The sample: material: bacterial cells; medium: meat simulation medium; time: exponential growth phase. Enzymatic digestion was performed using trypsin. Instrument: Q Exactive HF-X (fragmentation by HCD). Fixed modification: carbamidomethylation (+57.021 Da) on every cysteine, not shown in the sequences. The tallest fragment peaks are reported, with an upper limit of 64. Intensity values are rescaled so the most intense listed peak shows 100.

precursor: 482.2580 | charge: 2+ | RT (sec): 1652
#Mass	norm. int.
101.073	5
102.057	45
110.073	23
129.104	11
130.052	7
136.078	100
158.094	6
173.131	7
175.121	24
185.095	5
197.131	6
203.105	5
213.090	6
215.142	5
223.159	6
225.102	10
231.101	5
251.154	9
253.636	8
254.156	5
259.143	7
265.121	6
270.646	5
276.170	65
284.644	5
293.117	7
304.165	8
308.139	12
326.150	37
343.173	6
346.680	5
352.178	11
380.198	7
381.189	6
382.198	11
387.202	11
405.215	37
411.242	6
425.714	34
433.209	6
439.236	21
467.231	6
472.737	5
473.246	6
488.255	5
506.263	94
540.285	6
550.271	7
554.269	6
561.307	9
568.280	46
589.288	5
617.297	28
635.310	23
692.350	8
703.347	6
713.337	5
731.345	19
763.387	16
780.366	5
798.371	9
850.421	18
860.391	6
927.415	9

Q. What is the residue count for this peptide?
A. Its length is 8 residues.

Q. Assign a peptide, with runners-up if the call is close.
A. ISAMKEER (very strong, 99%)

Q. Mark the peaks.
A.
102.06: E immonium
158.09: y1-NH3
173.13: a2
175.12: y1
254.16: b3-H2O
304.17: y2
346.68: y5++
382.20: y6++
425.71: y7++
433.21: y3
473.25: parent-H2O++
561.31: y4
692.35: y5
763.39: y6
850.42: y7

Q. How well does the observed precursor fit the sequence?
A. Against the calculated m/z of 482.2500, the error is +16.5 ppm.

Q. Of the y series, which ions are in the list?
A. y1, y2, y3, y4, y5, y6 and y7.